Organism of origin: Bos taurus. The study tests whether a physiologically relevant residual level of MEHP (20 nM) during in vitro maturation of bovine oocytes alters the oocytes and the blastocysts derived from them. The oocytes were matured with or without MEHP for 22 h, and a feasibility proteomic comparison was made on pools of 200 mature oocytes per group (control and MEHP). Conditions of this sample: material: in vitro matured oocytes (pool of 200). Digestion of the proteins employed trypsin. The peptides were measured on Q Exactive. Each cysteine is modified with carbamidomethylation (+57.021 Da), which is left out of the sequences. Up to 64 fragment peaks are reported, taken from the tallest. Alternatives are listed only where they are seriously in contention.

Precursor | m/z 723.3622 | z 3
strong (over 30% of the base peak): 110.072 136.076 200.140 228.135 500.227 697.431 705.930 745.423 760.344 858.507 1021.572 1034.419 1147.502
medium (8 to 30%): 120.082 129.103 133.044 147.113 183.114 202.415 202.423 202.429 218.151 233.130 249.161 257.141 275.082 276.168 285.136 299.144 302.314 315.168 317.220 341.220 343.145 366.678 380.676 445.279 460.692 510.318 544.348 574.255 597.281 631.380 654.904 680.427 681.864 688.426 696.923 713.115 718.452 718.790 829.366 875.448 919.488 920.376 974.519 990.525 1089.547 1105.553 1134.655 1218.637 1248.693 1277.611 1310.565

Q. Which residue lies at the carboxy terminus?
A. K = lysine.

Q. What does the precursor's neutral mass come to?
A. The calculation (m/z − 1.00728) × 3 returns 2167.065 Da.

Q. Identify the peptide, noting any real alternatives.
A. HFTNPYCNIYLNSVQVAK
Probability: 0.99

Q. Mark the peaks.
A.
H immonium 110.072
F immonium 120.082
y1-H2O 129.103
C(cam) immonium 133.044
Y immonium 136.076
y1 147.113
y2-H2O 200.140
y2 218.151
int(NI) 228.135
a2 257.141
int(CN) 275.082
b2 285.136
b5++ 299.144
int(LNS) 315.168
y3 317.220
b6++ 380.676
y4 445.279
b7++ 460.692
b4 500.227
y5 544.348
b9++ 574.255
b5 597.281
y6 631.380
y7 745.423
b6 760.344
y8 858.507
b7 920.376
y9 1021.572
b8 1034.419
y10 1134.655
b9 1147.502
y11 1248.693
b10 1310.565